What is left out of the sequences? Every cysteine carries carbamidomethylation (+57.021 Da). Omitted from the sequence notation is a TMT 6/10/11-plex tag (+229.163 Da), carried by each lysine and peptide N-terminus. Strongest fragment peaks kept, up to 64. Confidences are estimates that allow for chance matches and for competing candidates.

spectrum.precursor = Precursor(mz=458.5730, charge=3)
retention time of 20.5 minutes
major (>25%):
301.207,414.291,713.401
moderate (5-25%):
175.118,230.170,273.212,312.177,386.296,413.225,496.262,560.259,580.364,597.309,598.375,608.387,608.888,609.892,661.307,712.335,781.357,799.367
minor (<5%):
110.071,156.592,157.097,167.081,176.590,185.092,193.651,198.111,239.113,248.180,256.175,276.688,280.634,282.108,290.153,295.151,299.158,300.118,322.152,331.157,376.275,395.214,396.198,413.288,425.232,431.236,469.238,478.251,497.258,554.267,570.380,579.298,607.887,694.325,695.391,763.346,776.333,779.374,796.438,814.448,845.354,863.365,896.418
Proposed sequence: AIPSDTM[Oxidation]THR
Estimated probability: 99%
Mods: oxidation on M7
Elemental formula: C54[13C]4H97N16[15N]O19S
Calculated monoisotopic mass: 1372.6972 Da
Bond coverage: 9 of 9
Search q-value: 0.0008
Peptide ends: one end was not made by the enzyme
Annotation: y1 at 175.118; y2 at 312.177; y2^2 at 156.592; y3 at 413.225; y4 at 560.259; y4^2 at 280.634; y5 at 661.307; y5^2 at 331.157; y6 at 776.333; y7 at 863.365; b1 at 301.207; b2 at 414.291; b4 at 598.375; b5 at 713.401; b6 at 814.448; y2-17 at 295.151; y3-18 at 395.214; y3-17 at 396.198; y3-18^2 at 198.111; y4-64 at 496.262; y5-64 at 597.309; y5-64^2 at 299.158; y5-18^2 at 322.152; y6-64 at 712.335; y7-64 at 799.367; y7-18 at 845.354; y8-64 at 896.418; b4-18 at 580.364; b5-18 at 695.391; b6-18 at 796.438; a1 at 273.212; a2 at 386.296; a4 at 570.380; internal PS-28 at 157.097; internal PS-18 at 167.081; internal PS at 185.092; internal TH at 239.113; internal PSD-18 at 282.108; internal PSD at 300.118; Imm-H at 110.071; cleaved tag at 230.170

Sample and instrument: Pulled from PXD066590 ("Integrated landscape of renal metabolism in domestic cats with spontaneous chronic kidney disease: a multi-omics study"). The sample was taken from Felis catus. Conditions of this sample: material: kidney cortex. enzyme=trypsin. Acquisition was done on Orbitrap Fusion Lumos.